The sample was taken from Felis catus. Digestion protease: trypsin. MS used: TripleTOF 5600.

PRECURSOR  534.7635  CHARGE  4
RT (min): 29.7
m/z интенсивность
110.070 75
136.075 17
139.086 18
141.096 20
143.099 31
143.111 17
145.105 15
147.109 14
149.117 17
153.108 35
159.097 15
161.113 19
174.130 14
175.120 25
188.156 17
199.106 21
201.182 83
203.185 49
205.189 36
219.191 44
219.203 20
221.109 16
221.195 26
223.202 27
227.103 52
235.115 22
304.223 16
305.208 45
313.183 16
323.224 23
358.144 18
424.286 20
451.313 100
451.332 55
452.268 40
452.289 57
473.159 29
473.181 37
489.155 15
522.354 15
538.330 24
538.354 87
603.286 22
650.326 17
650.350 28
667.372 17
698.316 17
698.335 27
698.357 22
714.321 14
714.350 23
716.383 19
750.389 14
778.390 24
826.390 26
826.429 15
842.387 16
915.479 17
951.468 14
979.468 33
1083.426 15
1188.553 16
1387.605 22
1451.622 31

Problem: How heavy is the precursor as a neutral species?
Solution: Multiplying (m/z − 1.00728) by 4 gives a neutral mass of 2135.025 Da.

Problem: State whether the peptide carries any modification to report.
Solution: Yes; an iTRAQ 8-plex tag on the N-terminus, oxidation on M2 and an iTRAQ 8-plex tag on K12.

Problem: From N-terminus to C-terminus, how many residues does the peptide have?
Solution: 12 residues long.

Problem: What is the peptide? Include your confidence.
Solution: (+304.21)-FM(+15.99)DQHPEMDFSK(+304.21)
Assignment confidence: high, 98%
Alternatives: none found

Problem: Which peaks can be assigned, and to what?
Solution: y1 (451.313); y2 (538.354); b1 (452.289); b3 (714.350); b4 (842.387); b5 (979.468); b7(2+) (603.286); b9 (1451.622); b3-CH4SO (650.350); b7-NH3 (1188.553); a1 (424.286); a5 (951.468); int PEM (358.144); immonium H (110.070)